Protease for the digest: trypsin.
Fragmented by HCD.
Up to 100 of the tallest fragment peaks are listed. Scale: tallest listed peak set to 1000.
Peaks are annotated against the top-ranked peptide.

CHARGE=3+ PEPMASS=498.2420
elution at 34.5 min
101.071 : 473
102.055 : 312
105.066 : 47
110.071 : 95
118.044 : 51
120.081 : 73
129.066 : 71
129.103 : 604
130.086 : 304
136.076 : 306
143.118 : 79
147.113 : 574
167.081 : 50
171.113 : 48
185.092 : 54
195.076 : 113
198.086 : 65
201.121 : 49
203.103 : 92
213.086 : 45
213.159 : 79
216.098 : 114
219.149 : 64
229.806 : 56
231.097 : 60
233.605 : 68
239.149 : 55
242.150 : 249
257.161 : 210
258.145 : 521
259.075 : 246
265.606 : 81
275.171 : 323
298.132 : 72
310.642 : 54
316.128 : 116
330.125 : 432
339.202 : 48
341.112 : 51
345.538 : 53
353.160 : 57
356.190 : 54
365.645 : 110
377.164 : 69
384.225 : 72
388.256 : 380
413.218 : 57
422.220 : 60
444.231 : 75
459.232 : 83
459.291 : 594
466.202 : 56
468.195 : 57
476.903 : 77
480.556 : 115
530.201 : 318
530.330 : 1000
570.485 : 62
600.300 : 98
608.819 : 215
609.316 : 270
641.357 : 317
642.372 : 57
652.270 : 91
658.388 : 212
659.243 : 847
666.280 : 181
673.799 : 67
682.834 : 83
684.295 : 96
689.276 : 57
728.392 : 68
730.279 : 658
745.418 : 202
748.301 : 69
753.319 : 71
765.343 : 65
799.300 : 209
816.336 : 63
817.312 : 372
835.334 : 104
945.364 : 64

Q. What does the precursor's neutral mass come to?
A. 1491.704 Da. Working: subtract the proton mass 1.00728 from the m/z, then multiply by 3.

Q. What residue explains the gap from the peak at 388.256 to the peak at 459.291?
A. With a residue mass of 71.037, alanine (A) matches the gap of 71.035.

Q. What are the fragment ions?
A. 101.071 [Imm-Q], 102.055 [a1], 129.103 [y1-H2O], 130.086 [y1-NH3], 147.113 [y1], 198.086 [internal SQ-H2O], 213.086 [b2-CH4SO], 216.098 [internal SQ], 242.150 [internal LQ], 257.161 [y2-H2O], 258.145 [y2-NH3], 259.075 [b2-H2O], 265.606 [b4-H2O²⁺], 275.171 [y2], 330.125 [b5-H2O²⁺], 365.645 [b6-H2O²⁺], 384.225 [internal QAAL], 388.256 [y3], 459.291 [y4], 530.201 [b4-H2O], 530.330 [y5], 600.300 [y11-NH3²⁺], 608.819 [y11²⁺], 609.316 [y11²⁺+i], 641.357 [y6-NH3], 658.388 [y6], 659.243 [b5-H2O], 673.799 [b12²⁺], 684.295 [b6-CH4SO], 728.392 [y7-NH3], 730.279 [b6-H2O], 745.418 [y7], 748.301 [b6], 817.312 [b7-H2O], 835.334 [b7], 945.364 [b8-H2O]

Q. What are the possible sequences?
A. {"EM[+15.9949]DREASQAALQK": "99%"}

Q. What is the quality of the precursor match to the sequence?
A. The expected m/z is 498.2402, making the error +3.6 ppm.